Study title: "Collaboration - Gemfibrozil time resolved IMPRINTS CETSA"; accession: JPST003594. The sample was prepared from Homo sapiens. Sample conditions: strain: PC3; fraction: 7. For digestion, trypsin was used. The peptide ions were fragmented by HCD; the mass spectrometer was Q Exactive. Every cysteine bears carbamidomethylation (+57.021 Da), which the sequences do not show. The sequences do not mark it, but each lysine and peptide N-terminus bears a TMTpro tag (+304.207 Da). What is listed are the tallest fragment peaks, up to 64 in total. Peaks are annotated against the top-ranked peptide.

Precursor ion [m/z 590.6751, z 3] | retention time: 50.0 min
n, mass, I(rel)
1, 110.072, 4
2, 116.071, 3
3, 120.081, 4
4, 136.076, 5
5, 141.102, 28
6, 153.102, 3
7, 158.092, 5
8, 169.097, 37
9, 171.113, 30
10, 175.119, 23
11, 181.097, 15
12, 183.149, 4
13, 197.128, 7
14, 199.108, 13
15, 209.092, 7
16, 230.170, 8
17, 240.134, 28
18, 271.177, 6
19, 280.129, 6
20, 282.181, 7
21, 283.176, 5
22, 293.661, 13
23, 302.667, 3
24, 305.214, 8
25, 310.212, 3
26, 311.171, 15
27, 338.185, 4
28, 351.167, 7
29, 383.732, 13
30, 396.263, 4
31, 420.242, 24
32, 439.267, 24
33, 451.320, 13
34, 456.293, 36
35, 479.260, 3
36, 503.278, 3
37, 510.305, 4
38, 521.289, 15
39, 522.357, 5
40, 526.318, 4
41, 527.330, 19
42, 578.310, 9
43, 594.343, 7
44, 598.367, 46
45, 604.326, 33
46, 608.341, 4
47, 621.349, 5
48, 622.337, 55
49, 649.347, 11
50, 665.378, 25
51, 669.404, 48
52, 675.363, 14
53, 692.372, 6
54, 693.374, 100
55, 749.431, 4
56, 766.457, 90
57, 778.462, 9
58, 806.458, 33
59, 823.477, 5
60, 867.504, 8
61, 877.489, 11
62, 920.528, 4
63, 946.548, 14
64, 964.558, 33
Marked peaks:
y1 +R	175.119
y4 +PAI	456.293
y5 +A	527.330
y6 +A	598.367
y7 +A	669.404
y8 +P	766.457
y8++	383.732
y9 +T	867.504
y10 +P	964.558
b1 +D	420.242
b2 +T	521.289
b3 +T	622.337
b4 +A	693.374
b5 +L	806.458
y1-NH3	158.092
y2-NH3	271.177
y4-NH3	439.267
y5-NH3	510.305
y8-NH3	749.431
y10-H2O	946.548
b2-H2O	503.278
b3-H2O	604.326
b4-H2O	675.363
a3	594.343
a4	665.378
a5	778.462
PA-CO internal	141.102
PA internal	169.097
PT-CO internal	171.113
PT-H2O internal	181.097
PT internal	199.108
PAA internal	240.134
ALP internal	282.181
PAAA internal	311.171
PAAAPA internal	479.260
tag ion	305.214
Rank 1: DTTALPTPAAAPAIR [99%]
Modifications: only the fixed ones
Formula: C72[13C]7H133N19[15N]2O24
Calculated monoisotopic mass: 1769.0008 Da
Error: +1.5 ppm
Cleavages seen: 12 of 14
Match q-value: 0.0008
Measured neutral mass: 1769.003 Da